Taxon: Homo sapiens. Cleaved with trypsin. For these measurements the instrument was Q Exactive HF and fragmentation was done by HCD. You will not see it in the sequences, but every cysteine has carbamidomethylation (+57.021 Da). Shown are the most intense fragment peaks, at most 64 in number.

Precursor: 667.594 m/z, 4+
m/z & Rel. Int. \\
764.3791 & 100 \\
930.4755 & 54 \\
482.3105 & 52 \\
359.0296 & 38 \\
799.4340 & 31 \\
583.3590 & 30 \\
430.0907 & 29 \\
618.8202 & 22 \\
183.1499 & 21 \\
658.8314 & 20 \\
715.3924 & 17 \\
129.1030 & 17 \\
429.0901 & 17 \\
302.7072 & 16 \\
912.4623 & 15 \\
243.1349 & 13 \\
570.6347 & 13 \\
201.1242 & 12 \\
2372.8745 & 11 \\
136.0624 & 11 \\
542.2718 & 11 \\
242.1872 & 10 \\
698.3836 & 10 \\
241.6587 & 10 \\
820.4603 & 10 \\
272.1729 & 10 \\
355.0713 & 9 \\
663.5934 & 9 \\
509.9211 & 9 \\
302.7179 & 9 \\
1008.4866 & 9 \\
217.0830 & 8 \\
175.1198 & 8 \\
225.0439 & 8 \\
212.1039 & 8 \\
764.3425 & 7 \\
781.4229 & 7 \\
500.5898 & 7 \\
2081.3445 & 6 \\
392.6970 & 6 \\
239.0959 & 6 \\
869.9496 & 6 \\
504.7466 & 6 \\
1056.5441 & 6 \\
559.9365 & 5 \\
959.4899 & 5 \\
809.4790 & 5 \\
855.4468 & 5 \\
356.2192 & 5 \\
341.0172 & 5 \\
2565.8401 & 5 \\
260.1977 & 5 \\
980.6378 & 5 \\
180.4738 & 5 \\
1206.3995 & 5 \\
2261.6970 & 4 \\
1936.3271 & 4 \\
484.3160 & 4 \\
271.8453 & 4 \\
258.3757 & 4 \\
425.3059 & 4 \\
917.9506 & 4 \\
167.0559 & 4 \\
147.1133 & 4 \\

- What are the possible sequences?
  LELKPIDKS[Phospho]PDPNPIMTDTPIPR (prob. 0.99)

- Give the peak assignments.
  b13²⁺ at 764.3791 | y8 at 930.4755 | y4 at 482.3105 | y7 at 799.4340 | y5 at 583.3590 | y11-H2O²⁺ at 618.8202 | b11²⁺ at 658.8314 | b13-H3PO4²⁺ at 715.3924 | y8-H2O at 912.4623 | b2 at 243.1349 | b14³⁺ at 542.2718 | int. LK at 242.1872 | y6 at 698.3836 | y4²⁺ at 241.6587 | b15-H3PO4²⁺ at 820.4603 | y2 at 272.1729 | b13³⁺ at 509.9211 | int. TD at 217.0830 | y1 at 175.1198 | int. PN at 212.1039 | y7-H2O at 781.4229 | b7 at 809.4790 | b3 at 356.2192 | b4 at 484.3160

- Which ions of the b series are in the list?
  b2, b3, b4, b7, b11, b13 and b14.

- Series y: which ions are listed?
  y1, y2, y4, y5, y6, y7 and y8.